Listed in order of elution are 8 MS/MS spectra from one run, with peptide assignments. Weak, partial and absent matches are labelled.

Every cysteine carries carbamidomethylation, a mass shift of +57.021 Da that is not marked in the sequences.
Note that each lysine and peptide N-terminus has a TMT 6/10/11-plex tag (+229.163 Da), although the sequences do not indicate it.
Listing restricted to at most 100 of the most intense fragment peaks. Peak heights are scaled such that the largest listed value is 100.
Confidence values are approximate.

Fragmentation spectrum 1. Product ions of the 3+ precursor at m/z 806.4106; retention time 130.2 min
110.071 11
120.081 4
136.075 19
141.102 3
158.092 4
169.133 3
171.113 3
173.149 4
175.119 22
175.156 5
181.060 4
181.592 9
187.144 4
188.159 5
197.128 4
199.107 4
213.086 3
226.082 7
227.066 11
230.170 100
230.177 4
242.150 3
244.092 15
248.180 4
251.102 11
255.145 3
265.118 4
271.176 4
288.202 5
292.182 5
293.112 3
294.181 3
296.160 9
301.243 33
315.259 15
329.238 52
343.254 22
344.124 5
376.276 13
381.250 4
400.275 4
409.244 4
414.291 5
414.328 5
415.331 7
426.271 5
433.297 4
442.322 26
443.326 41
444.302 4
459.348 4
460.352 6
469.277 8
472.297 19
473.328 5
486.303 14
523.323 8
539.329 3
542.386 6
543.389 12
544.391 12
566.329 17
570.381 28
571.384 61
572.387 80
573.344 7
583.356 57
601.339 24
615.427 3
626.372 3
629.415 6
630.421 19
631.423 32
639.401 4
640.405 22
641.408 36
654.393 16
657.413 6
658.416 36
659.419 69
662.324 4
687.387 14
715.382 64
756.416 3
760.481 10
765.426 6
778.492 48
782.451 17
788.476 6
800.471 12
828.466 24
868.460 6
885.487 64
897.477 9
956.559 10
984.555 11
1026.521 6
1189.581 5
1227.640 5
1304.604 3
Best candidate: LEENLGVQDYEDQAPPTIR as its M+1 isotope, 99%
Elemental formula: C102[13C]4H167N26[15N]O37 | Explained intensity: 42%
Labelled peaks: immonium Y (136.075) | y1-NH3 (158.092) | y1 (175.119) | whole tag (230.170) | y2-NH3 (271.176) | y2 (288.202) | y5++ (292.182) | internal PPT (296.160) | a1 (315.259) | b1 (343.254) | internal PPTI (409.244) | a2 (444.302) | y4-NH3 (469.277) | b2 (472.297) | y4 (486.303) | y5-NH3 (566.329) | a3 (573.344) | y5 (583.356) | b3 (601.339) | y6 (654.393) | a4 (687.387) | b4 (715.382) | y7-NH3 (765.426) | y7 (782.451) | a5 (800.471) | b5 (828.466) | b6-NH3 (868.460) | b6 (885.487) | y8 (897.477) | a7 (956.559) | b7 (984.555) | y9 (1026.521) | y10 (1189.581) | b9 (1227.640) | y11 (1304.604)

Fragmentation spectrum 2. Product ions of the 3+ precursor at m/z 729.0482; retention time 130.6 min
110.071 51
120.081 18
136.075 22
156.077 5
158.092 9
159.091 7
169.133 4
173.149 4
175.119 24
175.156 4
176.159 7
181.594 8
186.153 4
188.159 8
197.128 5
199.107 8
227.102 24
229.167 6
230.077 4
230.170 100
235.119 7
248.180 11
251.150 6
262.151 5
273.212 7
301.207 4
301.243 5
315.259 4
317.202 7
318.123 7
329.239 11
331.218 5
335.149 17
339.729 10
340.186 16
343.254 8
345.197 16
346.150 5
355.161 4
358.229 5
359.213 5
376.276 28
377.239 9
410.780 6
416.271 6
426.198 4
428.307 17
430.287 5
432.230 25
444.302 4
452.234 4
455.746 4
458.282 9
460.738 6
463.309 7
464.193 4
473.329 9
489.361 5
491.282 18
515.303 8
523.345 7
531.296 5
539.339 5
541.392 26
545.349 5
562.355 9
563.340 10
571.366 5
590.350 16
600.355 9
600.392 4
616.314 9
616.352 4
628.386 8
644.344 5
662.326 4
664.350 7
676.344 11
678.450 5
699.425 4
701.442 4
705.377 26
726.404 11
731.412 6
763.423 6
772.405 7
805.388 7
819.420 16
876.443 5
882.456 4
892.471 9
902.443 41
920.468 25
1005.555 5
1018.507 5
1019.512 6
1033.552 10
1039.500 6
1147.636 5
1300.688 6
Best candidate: FNVN[Deamidated]NTILHPEIVECR, 95%
Elemental formula: C93[13C]4H154N25[15N]O29S | Explained intensity: 44%
Labelled peaks: immonium H (110.071) | immonium F (120.081) | y1-NH3 (158.092) | y1 (175.119) | whole tag (230.170) | y2-NH3 (318.123) | y2 (335.149) | internal PEI (340.186) | b1 (377.239) | y3 (464.193) | b2 (491.282) | a3 (562.355) | b3 (590.350) | y5 (676.344) | b4 (705.377) | y6 (805.388) | b5 (819.420) | a6 (892.471) | y7 (902.443) | b6 (920.468) | a7 (1005.555) | b7 (1033.552) | y8 (1039.500)

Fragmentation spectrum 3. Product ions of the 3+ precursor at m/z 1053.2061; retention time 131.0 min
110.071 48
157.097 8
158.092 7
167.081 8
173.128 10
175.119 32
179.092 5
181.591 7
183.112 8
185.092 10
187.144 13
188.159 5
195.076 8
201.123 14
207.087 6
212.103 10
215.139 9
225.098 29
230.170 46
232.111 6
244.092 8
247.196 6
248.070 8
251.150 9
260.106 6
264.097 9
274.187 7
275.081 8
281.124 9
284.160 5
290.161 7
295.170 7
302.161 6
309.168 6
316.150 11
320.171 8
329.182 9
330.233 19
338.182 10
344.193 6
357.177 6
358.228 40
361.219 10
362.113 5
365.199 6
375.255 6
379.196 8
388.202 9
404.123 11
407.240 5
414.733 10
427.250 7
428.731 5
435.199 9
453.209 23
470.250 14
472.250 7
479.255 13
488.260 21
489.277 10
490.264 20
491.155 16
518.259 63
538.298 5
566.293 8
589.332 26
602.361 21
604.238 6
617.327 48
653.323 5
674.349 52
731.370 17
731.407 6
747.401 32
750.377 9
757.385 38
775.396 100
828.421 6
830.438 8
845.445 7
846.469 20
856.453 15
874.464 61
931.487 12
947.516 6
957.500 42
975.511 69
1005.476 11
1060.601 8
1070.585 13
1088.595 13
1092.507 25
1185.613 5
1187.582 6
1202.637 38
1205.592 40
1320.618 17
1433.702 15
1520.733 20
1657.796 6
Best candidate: QCVGTVTLNPSIHSLDISCNEIQSVR as its M+1 isotope, 99%
Elemental formula: C129[13C]4H223N38[15N]O45S2 | Explained intensity: 84%
Labelled peaks: immonium H (110.071) | internal VG (157.097) | y1-NH3 (158.092) | internal PS-H2O (167.081) | internal TV-CO (173.128) | y1 (175.119) | internal TV-H2O (183.112) | internal PS (185.092) | internal TL-CO (187.144) | internal TV (201.123) | internal HS-H2O (207.087) | internal NP (212.103) | internal TL (215.139) | internal HS (225.098) | whole tag (230.170) | internal CV-CO (232.111) | internal NE (244.092) | internal SC (248.070) | internal IH (251.150) | internal CV (260.106) | y2 (274.187) | internal CN (275.081) | internal SLD (316.150) | internal SIH-H2O (320.171) | internal TLN (329.182) | a1 (330.233) | internal SIH (338.182) | y3-NH3 (344.193) | internal NEI (357.177) | b1 (358.228) | y3 (361.219) | internal SCN (362.113) | internal CNE (404.123) | internal HSLD (453.209) | y4-NH3 (472.250) | y4 (489.277) | a2 (490.264) | internal SCNE (491.155) | b2 (518.259) | a3 (589.332) | y5 (602.361) | b3 (617.327) | b4 (674.349) | y6 (731.407) | a5 (747.401) | b5-H2O (757.385) | b5 (775.396) | y7-NH3 (828.421) | y7 (845.445) | a6 (846.469) | b6-H2O (856.453) | b6 (874.464) | a7 (947.516) | b7-H2O (957.500) | b7 (975.511) | y8 (1005.476) | a8 (1060.601) | b8-H2O (1070.585) | b8 (1088.595) | y9 (1092.507) | b9-NH3 (1185.613) | y10-H2O (1187.582) | b9 (1202.637) | y10 (1205.592) | y11 (1320.618) | y12 (1433.702) | y13 (1520.733) | y14 (1657.796)

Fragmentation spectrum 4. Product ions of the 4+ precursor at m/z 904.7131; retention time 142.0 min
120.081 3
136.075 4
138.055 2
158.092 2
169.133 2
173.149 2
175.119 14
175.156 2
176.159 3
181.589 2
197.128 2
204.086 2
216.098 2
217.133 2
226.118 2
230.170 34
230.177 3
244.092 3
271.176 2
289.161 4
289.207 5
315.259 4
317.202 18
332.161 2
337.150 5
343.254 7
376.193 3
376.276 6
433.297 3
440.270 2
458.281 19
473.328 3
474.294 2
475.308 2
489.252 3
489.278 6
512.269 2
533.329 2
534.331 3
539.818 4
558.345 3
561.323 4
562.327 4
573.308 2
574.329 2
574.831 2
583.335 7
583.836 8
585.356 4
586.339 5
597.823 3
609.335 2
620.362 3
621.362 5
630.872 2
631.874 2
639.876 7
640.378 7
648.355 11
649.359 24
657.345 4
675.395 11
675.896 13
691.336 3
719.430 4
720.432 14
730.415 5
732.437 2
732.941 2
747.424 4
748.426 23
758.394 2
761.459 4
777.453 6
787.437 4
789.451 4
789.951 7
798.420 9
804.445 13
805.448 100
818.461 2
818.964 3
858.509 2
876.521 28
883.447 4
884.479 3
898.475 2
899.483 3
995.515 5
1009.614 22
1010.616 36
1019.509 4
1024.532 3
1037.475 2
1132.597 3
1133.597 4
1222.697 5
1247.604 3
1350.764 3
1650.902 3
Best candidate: KYEAQSLALDGCSQDEGAVISQISDISNR as its M+3 isotope, 90%
Elemental formula: C146[13C]8H252N40[15N]2O55S | Explained intensity: 23%
Labelled peaks: immonium Y (136.075) | y1-NH3 (158.092) | y1 (175.119) | whole tag (230.170) | y2 (289.161) | y3 (376.193) | b3++ (440.270) | y4 (489.278) | b5++ (539.818) | b6-H2O++ (574.329) | b6-H2O++ 13C (574.831) | b6++ (583.335) | b6++ 13C (583.836) | b7-H2O++ (630.872) | b7++ (639.876) | b7++ 13C (640.378) | b8++ (675.395) | b8++ 13C (675.896) | y6 (691.336) | b10++ (789.451) | b10++ 13C (789.951) | y9 (1019.509) | y10 (1132.597) | y10 13C (1133.597)

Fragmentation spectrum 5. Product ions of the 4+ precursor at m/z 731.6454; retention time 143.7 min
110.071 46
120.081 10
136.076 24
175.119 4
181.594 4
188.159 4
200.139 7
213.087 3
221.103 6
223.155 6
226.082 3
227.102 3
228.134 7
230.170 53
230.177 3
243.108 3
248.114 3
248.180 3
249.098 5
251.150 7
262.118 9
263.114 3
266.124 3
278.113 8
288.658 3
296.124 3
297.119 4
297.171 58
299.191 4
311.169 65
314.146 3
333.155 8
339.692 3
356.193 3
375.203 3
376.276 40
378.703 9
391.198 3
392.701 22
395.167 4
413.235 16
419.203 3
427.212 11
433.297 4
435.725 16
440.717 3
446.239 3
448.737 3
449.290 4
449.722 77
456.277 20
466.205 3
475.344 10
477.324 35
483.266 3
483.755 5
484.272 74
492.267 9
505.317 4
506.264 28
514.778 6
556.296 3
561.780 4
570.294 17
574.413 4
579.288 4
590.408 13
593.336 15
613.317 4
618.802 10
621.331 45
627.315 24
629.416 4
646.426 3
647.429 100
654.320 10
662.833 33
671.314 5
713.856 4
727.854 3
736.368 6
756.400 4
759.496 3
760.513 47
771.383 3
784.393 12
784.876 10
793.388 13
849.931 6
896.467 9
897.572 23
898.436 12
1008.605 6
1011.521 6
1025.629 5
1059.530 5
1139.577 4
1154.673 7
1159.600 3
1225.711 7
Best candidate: S[Dehydrated]NAHYNLQNAFNLAEQHLGLTK, 90%
Elemental formula: C125[13C]8H205N35[15N]2O37 | Explained intensity: 81%
Labelled peaks: immonium H (110.071) | immonium F (120.081) | immonium Y (136.076) | internal NL-CO (200.139) | internal HL-CO (223.155) | internal NL (228.134) | whole tag (230.170) | internal QN (243.108) | internal HL (251.150) | internal FN (262.118) | internal QH (266.124) | internal YN (278.113) | b1 (299.191) | b4++ (311.169) | internal QNA (314.146) | internal NAF (333.155) | internal NLQ (356.193) | internal FNL (375.203) | y1 (376.276) | internal YNL (391.198) | b5++ (392.701) | internal EQH (395.167) | b2 (413.235) | b6-H2O++ (440.717) | internal AFNL (446.239) | y6++ (449.290) | b6++ (449.722) | a3 (456.277) | internal AEQH (466.205) | y2 (477.324) | b3 (484.272) | b7++ (506.264) | b8-NH3++ (561.780) | b8++ (570.294) | y3 (590.408) | a4 (593.336) | b9-NH3++ (618.802) | b4 (621.331) | b9++ (627.315) | y4-H2O (629.416) | y4 (647.429) | b10-NH3++ (654.320) | b10++ (662.833) | b11-NH3++ (727.854) | b11++ (736.368) | a5 (756.400) | y5 (760.513) | b5 (784.393) | b12-NH3++ (784.876) | b12++ (793.388) | b13++ (849.931) | y6 (897.572) | b6 (898.436) | y7-NH3 (1008.605) | b7 (1011.521) | y7 (1025.629) | b8 (1139.577) | y8 (1154.673) | y9 (1225.711)

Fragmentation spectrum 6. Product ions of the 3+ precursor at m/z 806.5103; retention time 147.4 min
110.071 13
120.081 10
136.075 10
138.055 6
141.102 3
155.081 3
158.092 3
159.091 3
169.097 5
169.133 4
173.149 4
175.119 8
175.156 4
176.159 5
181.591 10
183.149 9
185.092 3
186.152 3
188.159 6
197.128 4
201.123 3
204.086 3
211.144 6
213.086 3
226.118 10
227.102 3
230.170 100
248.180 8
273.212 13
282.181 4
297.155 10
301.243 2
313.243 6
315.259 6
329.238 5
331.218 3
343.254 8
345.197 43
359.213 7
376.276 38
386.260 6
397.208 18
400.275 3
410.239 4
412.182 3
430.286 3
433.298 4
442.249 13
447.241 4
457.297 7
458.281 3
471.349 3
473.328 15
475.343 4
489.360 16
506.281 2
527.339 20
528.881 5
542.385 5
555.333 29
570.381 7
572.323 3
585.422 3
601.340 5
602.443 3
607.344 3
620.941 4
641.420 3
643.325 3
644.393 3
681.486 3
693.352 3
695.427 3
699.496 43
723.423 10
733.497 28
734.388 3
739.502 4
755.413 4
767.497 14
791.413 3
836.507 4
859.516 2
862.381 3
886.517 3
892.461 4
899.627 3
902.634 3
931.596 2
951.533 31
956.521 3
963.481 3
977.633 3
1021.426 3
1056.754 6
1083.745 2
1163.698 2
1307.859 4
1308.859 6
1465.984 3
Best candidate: DPLPALDPQAIKPILK as its M+1 isotope, 99%
Elemental formula: C105[13C]12H197N22[15N]3O28 | Explained intensity: 59%
Labelled peaks: whole tag (230.170) | internal LPA (282.181) | internal PQA (297.155) | b1 (345.197) | y1 (376.276) | internal PALD (397.208) | internal PQAI (410.239) | internal DPQA (412.182) | b2 (442.249) | y2-H2O (471.349) | y2 (489.360) | a3 (527.339) | y5++ (528.881) | internal AIK (542.385) | b3 (555.333) | y6++ (585.422) | y3 (602.443) | internal PLPALD (607.344) | y7++ (620.941) | y4-H2O (681.486) | a5 (695.427) | y4 (699.496) | b5 (723.423) | y9++ (733.497) | internal PQAIK (767.497) | b6 (836.507) | b12++ (859.516) | y13++ (931.596) | b7 (951.533) | y5 (1056.754) | y9 (1465.984)

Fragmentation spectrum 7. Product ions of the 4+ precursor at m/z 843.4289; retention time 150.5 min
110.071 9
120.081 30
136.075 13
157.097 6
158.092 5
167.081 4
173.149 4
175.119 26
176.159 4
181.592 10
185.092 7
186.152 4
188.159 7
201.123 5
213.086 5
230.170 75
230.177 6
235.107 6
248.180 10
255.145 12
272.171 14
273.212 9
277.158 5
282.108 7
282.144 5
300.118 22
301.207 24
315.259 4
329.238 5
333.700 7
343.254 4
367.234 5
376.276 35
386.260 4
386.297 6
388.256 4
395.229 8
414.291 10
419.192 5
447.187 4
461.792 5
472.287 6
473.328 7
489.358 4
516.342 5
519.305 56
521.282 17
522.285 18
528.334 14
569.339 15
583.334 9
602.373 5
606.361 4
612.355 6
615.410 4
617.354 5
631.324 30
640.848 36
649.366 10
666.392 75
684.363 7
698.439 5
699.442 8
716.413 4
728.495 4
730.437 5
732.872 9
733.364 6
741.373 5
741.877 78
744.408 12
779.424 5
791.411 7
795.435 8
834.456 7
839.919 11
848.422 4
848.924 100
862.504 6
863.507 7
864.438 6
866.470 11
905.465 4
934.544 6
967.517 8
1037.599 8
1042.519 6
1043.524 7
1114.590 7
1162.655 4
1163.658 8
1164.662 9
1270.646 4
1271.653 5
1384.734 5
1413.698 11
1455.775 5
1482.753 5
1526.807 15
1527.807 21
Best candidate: KTSFDQDSDVDLFPSDFTAEPPSLPR as its M+1 isotope, 99%
Elemental formula: C145[13C]8H231N33[15N]2O50 | Explained intensity: 61%
Labelled peaks: immonium F (120.081) | internal PS-CO (157.097) | y1-NH3 (158.092) | internal PS-H2O (167.081) | y1 (175.119) | internal PS (185.092) | internal SL (201.123) | whole tag (230.170) | internal SF (235.107) | y2-NH3 (255.145) | y2 (272.171) | internal PSD-H2O (282.108) | internal PPS (282.144) | internal PSD (300.118) | y6++ (333.700) | b3++ (388.256) | internal PPSL (395.229) | internal FPSD (447.187) | b4++ (461.792) | y4 (472.287) | b5++ (519.305) | y5 (569.339) | b6++ (583.334) | b7++ (640.848) | y6-NH3 (649.366) | y6 (666.392) | b8++ (684.363) | b9-H2O++ (732.872) | b9-NH3++ (733.364) | b9++ (741.877) | b10++ (791.411) | y7 (795.435) | b11-H2O++ (839.919) | b11++ (848.924) | y8 (866.470) | b12++ (905.465) | y9 (967.517) | b5 (1037.599) | y10 (1114.590) | y13 (1413.698) | b9 (1482.753)

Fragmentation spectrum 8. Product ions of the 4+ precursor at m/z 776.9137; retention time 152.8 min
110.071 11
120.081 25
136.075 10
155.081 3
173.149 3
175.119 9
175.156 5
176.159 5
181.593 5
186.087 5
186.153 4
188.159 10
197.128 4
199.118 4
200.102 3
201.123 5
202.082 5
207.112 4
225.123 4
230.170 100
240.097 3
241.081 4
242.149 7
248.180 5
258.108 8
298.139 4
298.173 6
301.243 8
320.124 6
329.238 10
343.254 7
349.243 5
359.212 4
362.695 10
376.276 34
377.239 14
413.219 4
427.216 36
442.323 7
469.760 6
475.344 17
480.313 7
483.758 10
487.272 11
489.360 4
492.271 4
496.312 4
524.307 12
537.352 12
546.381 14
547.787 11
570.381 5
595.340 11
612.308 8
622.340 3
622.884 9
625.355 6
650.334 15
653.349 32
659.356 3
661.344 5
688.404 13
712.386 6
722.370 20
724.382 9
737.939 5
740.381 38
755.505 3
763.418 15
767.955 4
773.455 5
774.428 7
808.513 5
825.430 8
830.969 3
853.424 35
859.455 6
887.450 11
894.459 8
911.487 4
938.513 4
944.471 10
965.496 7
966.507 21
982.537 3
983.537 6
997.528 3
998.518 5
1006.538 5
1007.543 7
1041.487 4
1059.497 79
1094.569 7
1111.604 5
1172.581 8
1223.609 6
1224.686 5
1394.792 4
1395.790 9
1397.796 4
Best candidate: EQYLMAIADKDQQ[Deamidated]LSHLQNLMR, 40% / EQYLMAIADKDQ[Deamidated]QLSHLQNLMR, 35% / EQYLMAIADKDQQLSHLQNLMR as its M+1 isotope, 10%
Labelled peaks (first sequence): immonium H (110.071) | immonium Y (136.075) | y1 (175.119) | whole tag (230.170) | b1 (359.212) | b2 (487.272) | y9-NH3++ (547.787) | y10-NH3++ (612.308) | a3 (622.340) | b3 (650.334) | y5 (661.344) | b4 (763.418) | y6 (774.428) | b5 (894.459) | y7 (911.487) | b6 (965.496) | y8 (998.518) | y9-NH3 (1094.569) | y9 (1111.604) | y10-NH3 (1223.609)

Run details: Sample organism: Sus scrofa domesticus. The sample: material: lung tissue; tmt mix: control and hydrogen sulfide inhalation lung samples; fraction: fraction 4. Protease used: trypsin. The mass spectrometer used was Orbitrap Fusion Lumos, with HCD as the fragmentation method.